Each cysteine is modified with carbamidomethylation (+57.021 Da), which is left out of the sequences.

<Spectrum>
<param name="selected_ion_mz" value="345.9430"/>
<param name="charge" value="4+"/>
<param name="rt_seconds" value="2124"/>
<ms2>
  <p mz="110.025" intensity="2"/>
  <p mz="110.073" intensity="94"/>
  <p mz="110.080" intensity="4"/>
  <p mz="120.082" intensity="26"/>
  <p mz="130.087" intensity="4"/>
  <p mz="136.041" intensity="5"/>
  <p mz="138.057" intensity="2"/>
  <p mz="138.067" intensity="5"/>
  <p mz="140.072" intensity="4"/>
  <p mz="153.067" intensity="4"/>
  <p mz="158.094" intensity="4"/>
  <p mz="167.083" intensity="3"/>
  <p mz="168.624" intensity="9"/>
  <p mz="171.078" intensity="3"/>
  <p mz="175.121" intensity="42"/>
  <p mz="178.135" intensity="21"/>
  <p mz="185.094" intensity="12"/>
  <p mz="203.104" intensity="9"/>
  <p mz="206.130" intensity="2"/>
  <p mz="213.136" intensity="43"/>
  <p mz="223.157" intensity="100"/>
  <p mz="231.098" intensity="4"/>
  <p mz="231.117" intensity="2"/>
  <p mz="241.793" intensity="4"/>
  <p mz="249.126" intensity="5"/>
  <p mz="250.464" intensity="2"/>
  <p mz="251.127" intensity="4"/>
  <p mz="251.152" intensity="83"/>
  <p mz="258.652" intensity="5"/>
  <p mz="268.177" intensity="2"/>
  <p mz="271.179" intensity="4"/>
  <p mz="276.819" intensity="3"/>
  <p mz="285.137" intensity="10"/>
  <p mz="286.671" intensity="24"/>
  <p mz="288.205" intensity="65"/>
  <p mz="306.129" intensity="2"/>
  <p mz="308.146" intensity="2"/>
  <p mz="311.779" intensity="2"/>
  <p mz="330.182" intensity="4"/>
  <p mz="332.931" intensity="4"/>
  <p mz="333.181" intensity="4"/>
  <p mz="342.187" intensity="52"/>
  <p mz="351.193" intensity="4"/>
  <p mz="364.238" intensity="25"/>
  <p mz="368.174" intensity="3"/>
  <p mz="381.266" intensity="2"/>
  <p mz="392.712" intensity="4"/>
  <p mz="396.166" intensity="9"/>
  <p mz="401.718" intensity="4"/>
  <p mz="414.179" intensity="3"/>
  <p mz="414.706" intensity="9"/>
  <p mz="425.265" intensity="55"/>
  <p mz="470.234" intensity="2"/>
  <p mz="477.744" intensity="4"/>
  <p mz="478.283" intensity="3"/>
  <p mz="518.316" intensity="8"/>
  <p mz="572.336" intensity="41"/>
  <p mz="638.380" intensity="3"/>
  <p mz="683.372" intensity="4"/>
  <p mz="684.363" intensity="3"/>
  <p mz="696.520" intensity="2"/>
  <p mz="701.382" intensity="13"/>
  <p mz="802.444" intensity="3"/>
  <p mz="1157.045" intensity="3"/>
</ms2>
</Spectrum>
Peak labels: 175.121 (y1+ +R); 288.205 (y2+ +L); 425.265 (y3+ +H); 213.136 (y3++); 572.336 (y4+ +F); 286.671 (y4++); 701.382 (y5+ +E); 351.193 (y5++); 401.718 (y6++ +T); 251.152 (b2+ +HI); 364.238 (b3+ +L); 478.283 (b4+ +N); 158.094 (y1-NH3+); 271.179 (y2-NH3+); 683.372 (y5-H2O+); 342.187 (y5-H2O++); 392.712 (y6-H2O++); 470.234 (b8-NH3++); 223.157 (a2+); 185.094 (internal-TT-H2O); 203.104 (internal-TT); 231.098 (internal-TE); 285.137 (internal-FH); 414.179 (internal-EFH); 110.073 (H immonium); 120.082 (F immonium)
ID: HILNTTEFHLR
Confidence: 99%
Calculated mass: 1379.7310 Da
Precursor error: +8.6 ppm
Bond coverage: 9 of 10
Measured neutral mass: 1379.743 Da
Order not fixed by the main ion series: H1-I2

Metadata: Material from Homo sapiens was analysed. The proteins were cleaved with trypsin. MS2 fragmentation method: HCD.